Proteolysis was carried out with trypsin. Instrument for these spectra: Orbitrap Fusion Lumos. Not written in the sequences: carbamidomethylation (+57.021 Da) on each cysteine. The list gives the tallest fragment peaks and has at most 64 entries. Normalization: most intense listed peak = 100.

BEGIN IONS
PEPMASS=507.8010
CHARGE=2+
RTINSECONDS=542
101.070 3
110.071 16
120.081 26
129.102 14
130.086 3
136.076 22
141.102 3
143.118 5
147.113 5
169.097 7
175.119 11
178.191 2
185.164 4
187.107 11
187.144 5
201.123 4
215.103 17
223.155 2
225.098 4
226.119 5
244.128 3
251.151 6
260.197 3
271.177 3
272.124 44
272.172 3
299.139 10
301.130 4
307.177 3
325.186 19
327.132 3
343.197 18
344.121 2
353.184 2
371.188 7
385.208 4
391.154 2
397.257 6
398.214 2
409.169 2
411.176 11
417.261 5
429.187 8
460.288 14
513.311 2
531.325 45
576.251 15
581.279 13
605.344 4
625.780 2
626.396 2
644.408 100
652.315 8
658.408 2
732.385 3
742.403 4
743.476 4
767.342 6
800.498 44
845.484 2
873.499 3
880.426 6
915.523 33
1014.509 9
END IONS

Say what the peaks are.
175.119: y(1)
460.288: y(4)
531.325: y(5)
644.408: y(6)
743.476: y(7)
800.498: y(8)
915.523: y(9)
215.103: b(2)
272.124: b(3)
371.188: b(4)
271.177: y(2)-NH3
513.311: y(5)-H2O
626.396: y(6)-H2O
353.184: b(4)-H2O
187.107: a(2)
244.128: a(3)
343.197: a(4)
385.208: int DGVI

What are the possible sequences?
VDGVIATAIR (0.99)

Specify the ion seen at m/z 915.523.
m/z 915.523: y(9), the last 9 residues (DGVIATAIR), charge 1+.